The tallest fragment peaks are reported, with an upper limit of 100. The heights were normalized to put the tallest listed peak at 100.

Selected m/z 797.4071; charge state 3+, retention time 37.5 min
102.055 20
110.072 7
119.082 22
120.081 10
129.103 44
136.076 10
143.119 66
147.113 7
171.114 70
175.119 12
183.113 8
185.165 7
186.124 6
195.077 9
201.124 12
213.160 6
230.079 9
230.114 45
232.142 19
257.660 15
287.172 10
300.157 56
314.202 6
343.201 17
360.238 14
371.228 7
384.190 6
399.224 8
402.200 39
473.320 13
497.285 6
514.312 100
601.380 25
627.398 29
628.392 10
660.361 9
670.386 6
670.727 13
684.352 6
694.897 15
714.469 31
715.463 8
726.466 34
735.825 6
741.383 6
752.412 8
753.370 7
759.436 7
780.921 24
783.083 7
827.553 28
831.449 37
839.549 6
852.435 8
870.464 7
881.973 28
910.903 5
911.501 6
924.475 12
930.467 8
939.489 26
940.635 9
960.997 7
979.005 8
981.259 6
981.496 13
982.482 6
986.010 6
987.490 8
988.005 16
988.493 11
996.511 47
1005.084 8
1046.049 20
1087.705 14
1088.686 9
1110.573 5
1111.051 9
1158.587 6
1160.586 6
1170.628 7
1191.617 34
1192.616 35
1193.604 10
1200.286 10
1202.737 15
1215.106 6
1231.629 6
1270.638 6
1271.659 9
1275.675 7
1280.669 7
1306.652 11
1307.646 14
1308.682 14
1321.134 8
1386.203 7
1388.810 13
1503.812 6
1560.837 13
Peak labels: y1 = 175.119, y2 = 232.142, y3 = 360.238, y4 = 473.320, y5 = 601.380, y6 = 714.469, y7 = 827.553, y8 = 940.635, y9 = 1087.705, y10 = 1202.737, y12 = 1388.810, y12++ = 694.897, y13 = 1503.812, y13++ = 752.412, y14 = 1560.837, y14++ = 780.921, y15++ = 831.449, y16++ = 881.973, y17++ = 939.489, y18++ = 996.511, y19++ = 1046.049, y20++ = 1110.573, b2 = 171.114, b3 = 300.157, b4 = 399.224, y17-H2O++ = 930.467, y18-H2O++ = 987.490, y18-NH3++ = 988.005, y21-NH3++ = 1158.587, a2 = 143.119, a4 = 371.228, int KG = 186.124, int ND = 230.079, immonium E = 102.055, immonium F = 120.081
Peptide: GLEVNDTTGDGEDFLLLQLKGR (90%)
Modified residues: none
Molecular formula: C103H168N28O37
Mass error: -5.5 ppm
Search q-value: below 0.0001
Residues the ladder does not order: G1-L2, G11-E12
Probable second peptide in the scan: TGKDPLEVFEQAMK (2+, m/z 796.91): y1 = 147.113, b3 = 287.172, b4 = 402.200, b7 = 741.383, y7 = 852.435, y10 = 1191.617

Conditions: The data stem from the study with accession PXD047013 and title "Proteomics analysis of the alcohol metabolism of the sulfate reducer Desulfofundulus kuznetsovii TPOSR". Species of origin: Desulfofundulus sp. TPOSR. Sample conditions: strain: TPOSR (DSM 110707); genome: GCF_011393055.1; material: cells; treatment: lactate (20 mM) as electron donor; time: mid-exponential phase. Digestion enzyme: trypsin. The measurements used Orbitrap Exploris 480 as the mass spectrometer and HCD for fragmentation.